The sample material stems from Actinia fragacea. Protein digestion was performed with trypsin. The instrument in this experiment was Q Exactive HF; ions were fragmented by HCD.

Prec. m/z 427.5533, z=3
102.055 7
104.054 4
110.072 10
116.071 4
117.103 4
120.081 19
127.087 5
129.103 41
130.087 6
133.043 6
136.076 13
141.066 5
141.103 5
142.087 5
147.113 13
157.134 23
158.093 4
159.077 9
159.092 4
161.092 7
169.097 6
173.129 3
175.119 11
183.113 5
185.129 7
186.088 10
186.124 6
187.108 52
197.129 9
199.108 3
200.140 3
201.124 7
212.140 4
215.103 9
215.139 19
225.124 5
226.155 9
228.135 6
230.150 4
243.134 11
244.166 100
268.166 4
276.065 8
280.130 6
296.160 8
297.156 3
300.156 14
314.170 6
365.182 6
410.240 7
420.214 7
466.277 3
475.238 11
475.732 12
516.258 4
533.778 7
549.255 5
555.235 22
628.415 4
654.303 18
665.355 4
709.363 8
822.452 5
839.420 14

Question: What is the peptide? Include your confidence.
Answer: DVVQK[+57.0215]VGC[+57.0215]YR 90%

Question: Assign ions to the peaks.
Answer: 133.04 immonium C(cam), 136.08 immonium Y, 158.09 y1-NH3, 175.12 y1, 187.11 a2, 215.10 b2, 296.16 b3-H2O, 314.17 b3, 420.21 y6++, 475.73 y7-NH3++, 533.78 y8++, 555.24 y4, 654.30 y5, 839.42 y6

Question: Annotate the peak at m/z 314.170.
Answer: The peak at m/z 314.170 belongs to b3, i.e. the first 3 residues (DVV), charge 1+.

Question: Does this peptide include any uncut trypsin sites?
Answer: Missed cleavages: none.

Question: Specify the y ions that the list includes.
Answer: y1, y4, y5, y6 and y8.